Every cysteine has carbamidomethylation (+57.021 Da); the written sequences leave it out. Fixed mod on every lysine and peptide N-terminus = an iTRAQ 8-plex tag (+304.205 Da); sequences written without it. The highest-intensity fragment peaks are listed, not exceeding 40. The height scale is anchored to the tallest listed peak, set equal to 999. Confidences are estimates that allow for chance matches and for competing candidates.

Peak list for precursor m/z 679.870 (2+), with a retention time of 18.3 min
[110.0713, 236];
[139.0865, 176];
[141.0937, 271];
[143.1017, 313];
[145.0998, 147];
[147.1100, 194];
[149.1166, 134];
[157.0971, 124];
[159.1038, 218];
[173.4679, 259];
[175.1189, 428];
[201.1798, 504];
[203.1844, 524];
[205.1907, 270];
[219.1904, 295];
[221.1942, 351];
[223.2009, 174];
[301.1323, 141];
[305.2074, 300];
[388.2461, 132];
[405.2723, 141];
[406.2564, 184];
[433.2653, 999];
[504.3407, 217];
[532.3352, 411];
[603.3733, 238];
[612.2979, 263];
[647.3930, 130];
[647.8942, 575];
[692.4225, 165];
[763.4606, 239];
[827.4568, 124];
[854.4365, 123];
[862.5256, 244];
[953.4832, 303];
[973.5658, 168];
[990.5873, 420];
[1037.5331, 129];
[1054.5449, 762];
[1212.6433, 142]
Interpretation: TVIEHYHR
How sure: 0.45
Precursor neutral mass: 1357.725 Da
Peak labels: Imm-H (110.07) | y1 (175.12) | b1 (406.26) | y4 (612.30) | y6 (854.44) | y7 (953.48)

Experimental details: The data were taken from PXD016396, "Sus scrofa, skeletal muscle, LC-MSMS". Organism: Sus scrofa domesticus. Experimental condition: run type: fraction series; strain: Duroc x Landrace x Large White crossbred; material: longissimus dorsi skeletal muscle; multiplexed diets: control (1.31% lysine), lysine deficiency (0.83% lysine), lysine rescue, pooled reference; fraction: 14. Digestion enzyme: trypsin. Spectra were recorded on Orbitrap Fusion using HCD fragmentation.